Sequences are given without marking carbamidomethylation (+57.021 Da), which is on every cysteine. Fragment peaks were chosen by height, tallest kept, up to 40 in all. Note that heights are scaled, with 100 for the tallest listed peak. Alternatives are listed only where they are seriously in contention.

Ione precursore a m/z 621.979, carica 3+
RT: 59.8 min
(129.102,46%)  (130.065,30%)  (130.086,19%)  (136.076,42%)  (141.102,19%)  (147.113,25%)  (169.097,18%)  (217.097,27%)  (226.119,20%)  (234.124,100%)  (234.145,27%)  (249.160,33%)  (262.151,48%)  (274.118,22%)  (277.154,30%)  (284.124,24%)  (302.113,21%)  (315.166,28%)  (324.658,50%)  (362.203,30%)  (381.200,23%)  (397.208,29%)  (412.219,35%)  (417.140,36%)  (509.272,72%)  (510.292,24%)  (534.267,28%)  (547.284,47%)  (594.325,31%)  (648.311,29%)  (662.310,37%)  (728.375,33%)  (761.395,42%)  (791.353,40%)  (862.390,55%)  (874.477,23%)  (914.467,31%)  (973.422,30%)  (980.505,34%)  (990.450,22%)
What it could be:
1) PADLHNLLQAEDGQGSAK 99%
Modified residues: none | Elemental formula: C78H126N24O29 | Intensity explained: 47% | Neutral mass: 1862.915 Da | Order not fixed by the main ion series: P1-A2, G13-Q14, G15-A17
Marked peaks: 129.102 y1-H2O+; 130.086 y1-NH3+; 141.102 a2+; 147.113 y1+; 169.097 b2+; 284.124 b3+; 324.658 b6++; 362.203 y4+; 381.200 b7++; 397.208 b4+; 534.267 b5+; 547.284 y6+; 648.311 b6+; 662.310 y7+; 761.395 b7+; 791.353 y8+; 862.390 y9+; 874.477 b8+; 973.422 y10-NH3+; 990.450 y10+

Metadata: Cleaved with trypsin. Note that the instrument was Q Exactive.